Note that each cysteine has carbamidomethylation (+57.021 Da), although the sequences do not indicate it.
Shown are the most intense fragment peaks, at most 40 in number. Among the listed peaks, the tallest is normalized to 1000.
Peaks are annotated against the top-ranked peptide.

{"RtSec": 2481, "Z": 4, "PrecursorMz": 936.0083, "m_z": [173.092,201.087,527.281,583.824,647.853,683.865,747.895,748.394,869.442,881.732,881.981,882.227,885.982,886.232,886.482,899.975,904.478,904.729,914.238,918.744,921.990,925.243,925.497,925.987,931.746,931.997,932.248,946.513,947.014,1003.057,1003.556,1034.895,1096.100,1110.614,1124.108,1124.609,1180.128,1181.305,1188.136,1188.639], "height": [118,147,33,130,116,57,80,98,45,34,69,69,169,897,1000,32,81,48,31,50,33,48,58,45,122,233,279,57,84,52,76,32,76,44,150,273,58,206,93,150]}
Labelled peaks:
- 946.513: y16++
- 1003.057: y17++
- 1124.108: y20++
- 1188.136: y21++
- 885.982: y31++++
- 201.087: b2
- 683.865: b12++
- 747.895: b13++
- 173.092: a2
- 931.746: precursor-NH3++++
- 748.394: b13++ isotope
- 931.997: precursor-NH3++++ isotope
- 932.248: precursor-NH3++++ 2nd isotope
- 947.014: y16++ isotope
- 1003.556: y17++ isotope
- 1124.609: y20++ isotope
- 1188.639: y21++ isotope
Putative peptide: AEPDVKKLEDQLQGGQLEEVILQAEHELNLARK (tentative, 60%); or another sequence or form (tentative, 40%)

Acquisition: This one is from Homo sapiens. Conditions of this sample: clinical group: histologically normal; time: fetal; material: ovary; extract: basic reversed-phase peptide fractionation; method: basic reversed-phase fractionation, LTQ Orbitrap Velos; fraction: 22. Peptides were generated by digestion with trypsin. Frag. method: HCD.